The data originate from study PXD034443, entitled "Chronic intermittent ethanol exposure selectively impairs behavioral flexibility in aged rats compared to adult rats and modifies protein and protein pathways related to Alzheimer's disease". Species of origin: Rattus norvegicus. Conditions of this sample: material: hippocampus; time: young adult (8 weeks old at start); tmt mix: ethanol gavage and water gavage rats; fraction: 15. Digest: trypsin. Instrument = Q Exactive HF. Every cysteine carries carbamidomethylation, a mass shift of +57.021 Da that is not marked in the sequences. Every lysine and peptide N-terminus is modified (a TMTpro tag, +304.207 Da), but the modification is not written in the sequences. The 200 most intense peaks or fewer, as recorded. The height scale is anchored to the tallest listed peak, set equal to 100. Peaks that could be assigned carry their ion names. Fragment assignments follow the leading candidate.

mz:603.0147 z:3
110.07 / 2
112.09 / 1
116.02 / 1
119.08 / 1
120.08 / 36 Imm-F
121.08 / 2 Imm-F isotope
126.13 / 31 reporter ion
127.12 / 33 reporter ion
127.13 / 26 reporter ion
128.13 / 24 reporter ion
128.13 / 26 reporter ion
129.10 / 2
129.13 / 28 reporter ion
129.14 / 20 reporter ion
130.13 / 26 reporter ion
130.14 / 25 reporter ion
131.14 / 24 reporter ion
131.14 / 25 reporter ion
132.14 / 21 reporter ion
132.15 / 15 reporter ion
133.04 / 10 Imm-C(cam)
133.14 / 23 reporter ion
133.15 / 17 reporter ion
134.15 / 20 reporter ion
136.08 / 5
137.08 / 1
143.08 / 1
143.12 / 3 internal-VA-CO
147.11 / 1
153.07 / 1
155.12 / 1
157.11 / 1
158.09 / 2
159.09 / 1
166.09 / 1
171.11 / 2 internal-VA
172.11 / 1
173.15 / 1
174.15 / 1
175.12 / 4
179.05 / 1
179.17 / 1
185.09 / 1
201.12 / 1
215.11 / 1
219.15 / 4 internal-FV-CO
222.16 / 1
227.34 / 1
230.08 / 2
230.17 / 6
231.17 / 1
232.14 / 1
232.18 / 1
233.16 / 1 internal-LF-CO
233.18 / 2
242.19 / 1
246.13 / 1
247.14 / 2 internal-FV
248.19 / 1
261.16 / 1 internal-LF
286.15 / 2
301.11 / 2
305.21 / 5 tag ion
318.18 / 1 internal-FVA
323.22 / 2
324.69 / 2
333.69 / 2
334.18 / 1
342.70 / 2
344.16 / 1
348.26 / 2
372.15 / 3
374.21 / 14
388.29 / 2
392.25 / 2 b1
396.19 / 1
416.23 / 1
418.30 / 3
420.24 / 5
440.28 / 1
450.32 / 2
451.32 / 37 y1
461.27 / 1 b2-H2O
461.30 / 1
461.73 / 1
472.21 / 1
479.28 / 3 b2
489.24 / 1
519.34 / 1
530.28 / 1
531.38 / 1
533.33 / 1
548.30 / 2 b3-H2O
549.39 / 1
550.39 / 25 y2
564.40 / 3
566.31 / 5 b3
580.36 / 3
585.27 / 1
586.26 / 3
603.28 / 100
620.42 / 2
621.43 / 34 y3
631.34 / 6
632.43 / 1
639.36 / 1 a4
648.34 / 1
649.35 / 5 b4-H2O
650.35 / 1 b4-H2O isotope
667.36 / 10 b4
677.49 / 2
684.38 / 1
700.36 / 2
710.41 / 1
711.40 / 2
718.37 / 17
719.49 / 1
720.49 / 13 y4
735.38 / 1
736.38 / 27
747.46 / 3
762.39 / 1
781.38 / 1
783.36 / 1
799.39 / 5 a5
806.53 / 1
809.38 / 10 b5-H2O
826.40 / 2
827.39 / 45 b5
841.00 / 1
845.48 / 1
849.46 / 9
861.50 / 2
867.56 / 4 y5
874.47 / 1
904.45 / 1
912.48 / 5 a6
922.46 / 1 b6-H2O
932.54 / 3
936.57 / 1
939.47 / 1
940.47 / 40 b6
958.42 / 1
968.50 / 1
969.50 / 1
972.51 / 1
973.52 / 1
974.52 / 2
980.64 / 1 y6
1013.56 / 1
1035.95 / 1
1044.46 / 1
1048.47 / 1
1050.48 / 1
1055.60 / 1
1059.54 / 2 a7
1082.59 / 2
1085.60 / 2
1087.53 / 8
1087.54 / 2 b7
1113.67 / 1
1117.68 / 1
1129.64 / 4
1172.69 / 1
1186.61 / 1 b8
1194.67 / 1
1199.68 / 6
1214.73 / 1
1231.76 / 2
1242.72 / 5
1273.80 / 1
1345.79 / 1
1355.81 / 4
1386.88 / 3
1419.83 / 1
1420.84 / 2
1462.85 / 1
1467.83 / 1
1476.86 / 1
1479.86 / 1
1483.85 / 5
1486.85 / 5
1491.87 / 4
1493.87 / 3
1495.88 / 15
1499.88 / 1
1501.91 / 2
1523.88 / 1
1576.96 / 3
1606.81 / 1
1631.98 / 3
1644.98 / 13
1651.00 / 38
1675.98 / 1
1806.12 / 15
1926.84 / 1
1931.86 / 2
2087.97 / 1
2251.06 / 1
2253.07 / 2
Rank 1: SSSTCLFVAVK (confidence 0.99)
Modifications: only the fixed ones | Calculated monoisotopic mass: 1806.0207 Da | Explained intensity: 60% | Bond coverage: 10 of 10 | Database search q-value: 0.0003 | Protein match: Serine/threonine-protein kinase MRCK beta (Cdc42bpb, Q7TT49) | Location: 1341-1351 | Species: Rattus norvegicus | Neutral mass: 1806.022 Da | Residues the ladder does not order: none